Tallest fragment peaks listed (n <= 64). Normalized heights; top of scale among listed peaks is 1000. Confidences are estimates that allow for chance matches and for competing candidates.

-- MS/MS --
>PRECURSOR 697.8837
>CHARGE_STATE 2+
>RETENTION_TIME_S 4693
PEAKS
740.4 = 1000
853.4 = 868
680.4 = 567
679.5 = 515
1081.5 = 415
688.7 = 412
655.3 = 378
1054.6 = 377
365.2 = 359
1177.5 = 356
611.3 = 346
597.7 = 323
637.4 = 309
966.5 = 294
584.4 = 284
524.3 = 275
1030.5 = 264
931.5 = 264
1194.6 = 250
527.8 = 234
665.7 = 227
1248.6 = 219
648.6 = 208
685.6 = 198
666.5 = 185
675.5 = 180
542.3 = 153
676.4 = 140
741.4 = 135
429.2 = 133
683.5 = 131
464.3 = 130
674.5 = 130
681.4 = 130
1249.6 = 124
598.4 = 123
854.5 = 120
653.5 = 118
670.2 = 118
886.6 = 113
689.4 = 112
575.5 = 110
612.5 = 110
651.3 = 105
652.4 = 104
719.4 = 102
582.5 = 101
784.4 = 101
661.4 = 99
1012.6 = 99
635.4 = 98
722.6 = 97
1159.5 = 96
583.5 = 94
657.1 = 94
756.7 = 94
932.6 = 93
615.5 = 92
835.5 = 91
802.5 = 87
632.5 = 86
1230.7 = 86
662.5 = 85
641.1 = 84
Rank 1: VTIDLLEM(+15.99)VFAK (near certain, 98%)
PTMs: oxidation on M8
Formula: C64H107N13O19S
Calculated monoisotopic mass: 1393.7527 Da
Precursor mass error: +0.1 ppm
Intensity explained: 59%
Backbone bonds with an ion: 11 of 11
Order not fixed by the main ion series: none
What each peak is:
| m/z | ion |
|---|---|
| 365.2 | y3 |
| 429.2 | b4 |
| 464.3 | y4 |
| 524.3 | b5-H2O |
| 542.3 | b5 |
| 597.7 | y10++ |
| 611.3 | y5 |
| 612.5 | y5 iso1 |
| 637.4 | b6-H2O |
| 648.6 | y11++ |
| 655.3 | b6 |
| 688.7 | parent-H2O++ |
| 740.4 | y6 |
| 741.4 | y6 iso1 |
| 784.4 | b7 |
| 853.4 | y7 |
| 854.5 | y7 iso1 |
| 931.5 | b8 |
| 932.6 | b8 iso1 |
| 966.5 | y8 |
| 1012.6 | b9-H2O |
| 1030.5 | b9 |
| 1081.5 | y9 |
| 1159.5 | b10-H2O |
| 1177.5 | b10 |
| 1194.6 | y10 |
| 1230.7 | b11-H2O |
| 1248.6 | b11 |
| 1249.6 | b11 iso1 |

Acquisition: For digestion, trypsin was used. Fragmentation was carried out by CID, with LTQ Orbitrap Velos as the instrument. The fragment scans are low resolution (about ±0.5 m/z).